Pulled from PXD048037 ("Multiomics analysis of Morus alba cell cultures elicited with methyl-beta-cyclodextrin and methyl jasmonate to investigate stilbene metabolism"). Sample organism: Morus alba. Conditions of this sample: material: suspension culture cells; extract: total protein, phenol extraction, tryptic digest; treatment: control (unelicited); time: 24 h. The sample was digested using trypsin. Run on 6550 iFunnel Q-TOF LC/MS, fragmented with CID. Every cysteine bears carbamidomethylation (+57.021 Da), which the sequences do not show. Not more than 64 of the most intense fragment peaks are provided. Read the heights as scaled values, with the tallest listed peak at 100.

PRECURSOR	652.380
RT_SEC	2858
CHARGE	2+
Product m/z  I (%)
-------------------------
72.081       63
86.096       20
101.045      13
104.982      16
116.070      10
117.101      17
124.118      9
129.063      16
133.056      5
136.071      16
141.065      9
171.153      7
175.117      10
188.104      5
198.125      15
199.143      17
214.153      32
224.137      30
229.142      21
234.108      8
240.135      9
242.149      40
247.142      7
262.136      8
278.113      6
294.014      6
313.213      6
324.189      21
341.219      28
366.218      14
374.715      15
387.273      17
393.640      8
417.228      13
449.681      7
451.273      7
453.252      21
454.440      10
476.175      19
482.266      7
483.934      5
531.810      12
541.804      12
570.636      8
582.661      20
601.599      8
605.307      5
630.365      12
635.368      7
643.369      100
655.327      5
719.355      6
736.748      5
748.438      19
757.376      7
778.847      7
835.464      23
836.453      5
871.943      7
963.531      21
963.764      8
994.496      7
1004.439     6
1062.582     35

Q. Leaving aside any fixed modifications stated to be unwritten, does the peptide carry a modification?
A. Negative.

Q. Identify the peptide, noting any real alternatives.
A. QIVQSPTYIVR (90%)

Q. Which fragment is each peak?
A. 643.369 (p-H2O++), 72.081 (imm. V), 242.149 (b2), 1062.582 (y9), 214.153 (a2), 224.137 (b2-H2O), 341.219 (b3), 835.464 (y7), 963.531 (y8), 324.189 (b3-NH3), 86.096 (imm. L/I), 748.438 (y6), 387.273 (y3), 374.715 (y6++), 531.810 (y9++), 175.117 (y1), 482.266 (y8++), 451.273 (b4-H2O)

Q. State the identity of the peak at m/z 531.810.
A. The m/z 531.810 peak is y9++, meaning the last 9 residues (VQSPTYIVR), charge 2+.

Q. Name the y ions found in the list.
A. y1, y3, y6, y7, y8 and y9.

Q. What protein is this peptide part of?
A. Aspartic proteinase nepenthesin-1 (L484_023982, W9R8P6, Morus notabilis), residues 93 to 103.